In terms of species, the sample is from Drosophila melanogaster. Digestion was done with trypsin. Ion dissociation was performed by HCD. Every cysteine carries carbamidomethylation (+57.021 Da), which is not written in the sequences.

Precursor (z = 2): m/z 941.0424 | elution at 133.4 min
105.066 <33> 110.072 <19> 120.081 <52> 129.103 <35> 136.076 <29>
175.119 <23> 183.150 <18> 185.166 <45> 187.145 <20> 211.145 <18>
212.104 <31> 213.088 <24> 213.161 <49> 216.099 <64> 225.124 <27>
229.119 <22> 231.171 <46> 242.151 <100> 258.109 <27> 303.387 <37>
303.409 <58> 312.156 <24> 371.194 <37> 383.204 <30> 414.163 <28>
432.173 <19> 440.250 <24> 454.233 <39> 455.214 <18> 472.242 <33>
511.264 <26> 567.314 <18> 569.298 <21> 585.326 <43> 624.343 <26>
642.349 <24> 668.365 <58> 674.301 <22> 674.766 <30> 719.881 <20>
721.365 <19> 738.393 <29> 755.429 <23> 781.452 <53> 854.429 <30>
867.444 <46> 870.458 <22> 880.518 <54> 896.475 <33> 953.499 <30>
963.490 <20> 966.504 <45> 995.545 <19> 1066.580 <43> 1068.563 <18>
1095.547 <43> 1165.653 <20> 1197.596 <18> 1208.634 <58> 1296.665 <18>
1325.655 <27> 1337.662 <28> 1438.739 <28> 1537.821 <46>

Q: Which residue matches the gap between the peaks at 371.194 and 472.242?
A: The observed gap, 101.048, agrees with the residue mass of threonine (T), 101.048.

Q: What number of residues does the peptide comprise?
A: The peptide is 17 residues long.

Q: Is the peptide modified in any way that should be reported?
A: No, nothing to report.

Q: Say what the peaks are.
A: 242.151 -> b2 | 668.365 -> internal PVDKEV | 213.161 -> y2-H2O | 1537.821 -> b14 | 231.171 -> y2 | 585.326 -> b5 | 1066.580 -> b10 | 454.233 -> b4-H2O | 371.194 -> b3 | 472.242 -> b4 | 1438.739 -> b13 | 225.124 -> b2-NH3 | 624.343 -> b6-H2O | 440.250 -> internal PVDK | 312.156 -> internal DPV | 642.349 -> b6 | 755.429 -> b7 | 870.458 -> b8 | 569.298 -> internal PVDKE | 719.881 -> b13++ | 567.314 -> b5-H2O | 455.214 -> b4-NH3

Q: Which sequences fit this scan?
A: IQETLGLDPVDKEVIVL (prob. 0.90)

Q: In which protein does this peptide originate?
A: Large ribosomal subunit protein bL32m (mRpL32, Q9V9Z1), residues 126 to 142.